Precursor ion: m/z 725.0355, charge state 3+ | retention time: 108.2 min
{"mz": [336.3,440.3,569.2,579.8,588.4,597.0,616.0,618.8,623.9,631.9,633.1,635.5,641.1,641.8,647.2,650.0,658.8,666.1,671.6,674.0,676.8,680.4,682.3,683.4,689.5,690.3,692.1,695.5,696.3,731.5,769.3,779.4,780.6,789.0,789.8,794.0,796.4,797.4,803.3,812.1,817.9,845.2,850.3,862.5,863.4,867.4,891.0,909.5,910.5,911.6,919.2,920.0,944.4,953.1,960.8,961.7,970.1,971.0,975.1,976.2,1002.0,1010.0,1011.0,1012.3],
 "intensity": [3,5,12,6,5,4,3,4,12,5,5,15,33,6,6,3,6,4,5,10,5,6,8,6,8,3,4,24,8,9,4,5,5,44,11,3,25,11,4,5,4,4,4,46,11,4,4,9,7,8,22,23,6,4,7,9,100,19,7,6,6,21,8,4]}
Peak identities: 440.3 is y4, 569.2 is y5, 682.3 is y6, 796.4 is y7, 909.5 is y8, 731.5 is y13^2, 789.0 is y14^2, 862.5 is y15^2, 970.1 is y17^2, 689.5 is b12^2, 867.4 is b15^2, 1010.0 is b18^2, 641.1 is y17-H2O^3, 623.9 is b11-H2O^2, 797.4 is y7 iso1
Rank 1: AYTNFDAER(+10)DALNIETAIK(+8)
Confidence in the match: 0.99
Mods: a heavy SILAC label on R9 and a heavy SILAC label on K19 | Formula: C82[13C]12H147N19[15N]6O33 | Theoretical neutral mass: 2172.0818 Da | Mass error: +1.3 ppm | Intensity explained: 50% | Backbone bonds with an ion: 10 of 18 | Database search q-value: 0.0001 | Precursor neutral mass: 2172.085 Da | Stretches of unproven order: A1-Y2, T3-N4, A7-A11, T16-I18

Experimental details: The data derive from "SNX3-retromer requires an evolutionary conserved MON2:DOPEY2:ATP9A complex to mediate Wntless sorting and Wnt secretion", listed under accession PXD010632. Species sampled: Homo sapiens. Sample details: strain: RPE-1; material: cell lysate; extract: GFP nanotrap immunoprecipitation; silac channels: GFP (light), GFP-SNX3 (medium), GFP-SNX12 (heavy). Digested with trypsin. The instrument in this experiment was LTQ Orbitrap Velos; ions were fragmented by CID. Expect fragment mass errors of up to 0.5 m/z.